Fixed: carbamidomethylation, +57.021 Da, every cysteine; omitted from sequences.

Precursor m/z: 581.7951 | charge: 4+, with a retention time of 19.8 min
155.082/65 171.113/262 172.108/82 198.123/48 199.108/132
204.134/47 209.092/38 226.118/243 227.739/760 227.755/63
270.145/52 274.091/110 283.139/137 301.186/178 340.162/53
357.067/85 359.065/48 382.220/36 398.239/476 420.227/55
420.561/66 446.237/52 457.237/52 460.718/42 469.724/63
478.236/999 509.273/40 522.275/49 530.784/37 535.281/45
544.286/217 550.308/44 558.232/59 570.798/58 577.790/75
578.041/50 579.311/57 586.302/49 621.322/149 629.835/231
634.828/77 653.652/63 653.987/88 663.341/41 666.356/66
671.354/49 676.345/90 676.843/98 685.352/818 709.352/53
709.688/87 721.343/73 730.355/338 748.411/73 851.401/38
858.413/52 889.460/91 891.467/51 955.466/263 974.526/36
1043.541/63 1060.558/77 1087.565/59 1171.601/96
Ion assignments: y2 204.134; y3 301.186; y4 398.239; y7 730.355; y8 858.413; y9 955.466; y9++ 478.236; y21+++ 709.352; b2 199.108; b7 748.411; b11 1087.565; b11++ 544.286; b13++ 621.322; b14++ 685.352; y5-NH3 509.273; y7-CH4SO 666.356; y9-CH4SO 891.467; y9-CH4SO++ 446.237; y9-NH3++ 469.724; b11-H2O++ 535.281; b14-H2O++ 676.345; b14-NH3++ 676.843; a2 171.113; int GP 155.082; int PQ-CO 198.123; int PQ 226.118; int PQG 283.139; int PQGG 340.162; int PQR 382.220; int PQRPA 550.308; int PQGM[+15.9949]Q 558.232; y21+++ isotope 709.688
Proposed sequence: TPPQRPAPQGGPGQPQGM[+15.9949]QPPGK (prob. 0.90)
Elemental formula: C99H158N32O31S | Monoisotopic mass: 2323.1491 Da | Error: +0.9 ppm | Intensity explained: 65% | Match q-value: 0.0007 | Precursor neutral mass: 2323.151 Da | Residues whose order the peaks leave open: T1-P2, P3-A7, P8-G11, P12-G13, G17-Q19, G22-K23

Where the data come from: Proteolytic enzyme: trypsin. How were the ions fragmented? By HCD.